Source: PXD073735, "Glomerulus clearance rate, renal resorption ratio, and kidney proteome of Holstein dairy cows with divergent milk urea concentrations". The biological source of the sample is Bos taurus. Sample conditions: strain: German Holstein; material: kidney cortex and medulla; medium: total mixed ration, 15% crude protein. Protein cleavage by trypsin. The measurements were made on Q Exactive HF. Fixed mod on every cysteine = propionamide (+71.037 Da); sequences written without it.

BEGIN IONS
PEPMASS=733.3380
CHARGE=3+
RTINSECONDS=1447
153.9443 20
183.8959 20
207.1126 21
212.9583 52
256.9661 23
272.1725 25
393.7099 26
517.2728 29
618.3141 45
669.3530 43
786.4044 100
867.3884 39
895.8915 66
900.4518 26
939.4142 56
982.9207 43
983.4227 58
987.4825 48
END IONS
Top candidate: EHASIDAQSGSGASNPATSASPR
Confidence: 0.90
Modifications: none
Elemental formula: C87H140N30O37
Bonds covered: 7 of 22
Protein match: NAD-dependent protein deacetylase sirtuin-2 (SIRT2, F6QK60)
Location: 415-437
Measured neutral mass: 2196.992 Da
Assigned peaks:
207.1126	y4-NH3(2+)
272.1725	y2
393.7099	y8(2+)
517.2728	y5
618.3141	y6
786.4044	y8
900.4518	y9
939.4142	b9
987.4825	y10